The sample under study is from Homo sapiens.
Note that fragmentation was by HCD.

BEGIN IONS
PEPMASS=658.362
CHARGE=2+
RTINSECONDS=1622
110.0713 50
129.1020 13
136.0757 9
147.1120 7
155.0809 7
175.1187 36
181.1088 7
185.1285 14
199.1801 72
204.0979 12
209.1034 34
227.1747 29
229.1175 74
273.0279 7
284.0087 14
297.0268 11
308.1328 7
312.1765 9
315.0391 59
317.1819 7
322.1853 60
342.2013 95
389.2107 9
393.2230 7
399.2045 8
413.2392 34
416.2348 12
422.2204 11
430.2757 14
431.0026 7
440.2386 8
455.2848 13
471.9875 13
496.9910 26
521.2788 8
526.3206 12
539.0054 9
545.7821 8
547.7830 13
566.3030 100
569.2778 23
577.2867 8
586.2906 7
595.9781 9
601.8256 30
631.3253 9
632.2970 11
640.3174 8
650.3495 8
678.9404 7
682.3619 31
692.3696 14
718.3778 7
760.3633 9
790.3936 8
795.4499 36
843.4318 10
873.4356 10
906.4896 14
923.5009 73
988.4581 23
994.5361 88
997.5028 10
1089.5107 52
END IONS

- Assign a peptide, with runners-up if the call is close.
  IAHAQLLEQHR, secure, 99%

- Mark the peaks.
  110.0713 -> immonium H; 175.1187 -> y1; 181.1088 -> internal AH-CO; 185.1285 -> b2; 199.1801 -> internal LL-CO; 209.1034 -> internal AH; 227.1747 -> internal LL; 312.1765 -> y2; 322.1853 -> b3; 393.2230 -> b4; 440.2386 -> y3; 521.2788 -> b5; 566.3030 -> y9++; 569.2778 -> y4; 601.8256 -> y10++; 682.3619 -> y5; 795.4499 -> y6; 906.4896 -> y7-NH3; 923.5009 -> y7; 994.5361 -> y8

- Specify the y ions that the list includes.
  y1, y2, y3, y4, y5, y6, y7, y8, y9 and y10.

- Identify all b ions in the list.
  b2, b3, b4 and b5.